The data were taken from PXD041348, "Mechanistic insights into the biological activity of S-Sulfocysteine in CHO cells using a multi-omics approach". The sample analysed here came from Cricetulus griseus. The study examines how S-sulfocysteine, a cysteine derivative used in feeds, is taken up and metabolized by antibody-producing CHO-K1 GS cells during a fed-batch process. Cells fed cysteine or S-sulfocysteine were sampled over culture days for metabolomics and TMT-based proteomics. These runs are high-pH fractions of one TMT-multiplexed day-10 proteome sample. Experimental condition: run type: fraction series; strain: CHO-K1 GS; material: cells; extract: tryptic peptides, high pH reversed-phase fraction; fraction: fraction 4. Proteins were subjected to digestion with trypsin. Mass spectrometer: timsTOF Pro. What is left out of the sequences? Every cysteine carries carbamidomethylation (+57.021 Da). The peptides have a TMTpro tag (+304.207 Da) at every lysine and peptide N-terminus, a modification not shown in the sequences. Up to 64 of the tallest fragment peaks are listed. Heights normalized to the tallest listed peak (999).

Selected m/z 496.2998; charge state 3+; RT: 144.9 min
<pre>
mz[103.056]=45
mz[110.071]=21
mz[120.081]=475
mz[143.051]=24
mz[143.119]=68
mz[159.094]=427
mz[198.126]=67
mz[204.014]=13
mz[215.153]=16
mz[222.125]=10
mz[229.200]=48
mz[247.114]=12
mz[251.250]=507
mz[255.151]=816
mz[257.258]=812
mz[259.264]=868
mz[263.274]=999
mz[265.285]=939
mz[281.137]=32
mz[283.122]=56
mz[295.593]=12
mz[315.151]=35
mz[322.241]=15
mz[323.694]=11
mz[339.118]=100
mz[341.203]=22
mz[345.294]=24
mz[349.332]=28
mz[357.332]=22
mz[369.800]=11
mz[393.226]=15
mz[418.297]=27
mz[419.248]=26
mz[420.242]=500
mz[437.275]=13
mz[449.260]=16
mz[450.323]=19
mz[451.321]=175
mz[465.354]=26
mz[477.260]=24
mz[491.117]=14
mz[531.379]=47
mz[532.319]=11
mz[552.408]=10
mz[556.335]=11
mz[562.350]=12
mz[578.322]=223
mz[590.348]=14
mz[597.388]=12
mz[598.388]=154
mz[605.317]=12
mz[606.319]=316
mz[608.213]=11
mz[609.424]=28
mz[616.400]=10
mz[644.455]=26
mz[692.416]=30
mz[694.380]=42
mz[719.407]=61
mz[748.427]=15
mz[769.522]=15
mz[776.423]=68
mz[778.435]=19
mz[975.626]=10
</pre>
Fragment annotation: 451.321 (y1+), 598.388 (y2+), 420.242 (b1+), 606.319 (b2+), 719.407 (b3+), 776.423 (b4+), 578.322 (a2+), 748.427 (a4+), 120.081 (immonium F), 159.094 (immonium W)
Peptide: DWIGIFK
How sure: very high
Molecular formula: C60[13C]14H113N11[15N]4O16 | Theoretical neutral mass: 1485.8841 Da | Backbone bonds with an ion: 6 of 6 | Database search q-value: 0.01 | Neutral mass: 1485.878 Da | Residues whose order the peaks leave open: none